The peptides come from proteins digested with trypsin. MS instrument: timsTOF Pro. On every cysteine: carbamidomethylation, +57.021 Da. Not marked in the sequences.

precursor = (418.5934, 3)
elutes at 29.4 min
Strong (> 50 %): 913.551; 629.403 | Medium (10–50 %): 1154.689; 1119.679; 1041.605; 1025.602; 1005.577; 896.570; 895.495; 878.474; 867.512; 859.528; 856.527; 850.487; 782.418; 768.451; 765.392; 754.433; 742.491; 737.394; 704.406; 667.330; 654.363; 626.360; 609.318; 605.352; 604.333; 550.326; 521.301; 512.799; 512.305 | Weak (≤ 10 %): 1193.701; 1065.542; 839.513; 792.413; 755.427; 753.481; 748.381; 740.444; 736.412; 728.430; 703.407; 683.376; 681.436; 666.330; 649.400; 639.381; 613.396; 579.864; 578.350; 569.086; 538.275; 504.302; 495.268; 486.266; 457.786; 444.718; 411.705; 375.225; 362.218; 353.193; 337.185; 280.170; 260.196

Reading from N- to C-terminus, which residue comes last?
Lysine, symbol K.

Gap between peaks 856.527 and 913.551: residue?
Subtraction gives 57.024, which matches the residue mass of glycine (G) (57.021).

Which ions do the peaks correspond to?
260.196 y2 | 629.403 y6 | 742.491 y7 | 856.527 y8 | 913.551 y9 | 1041.605 y10 | 521.301 y10^2 | 1154.689 y11 | 895.495 b9 | 512.799 y10-NH3^2 | 878.474 b9-NH3 | 867.512 a9

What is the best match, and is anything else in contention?
VLQGNLGRGVIK
Conf.: 99%
Could also be: none close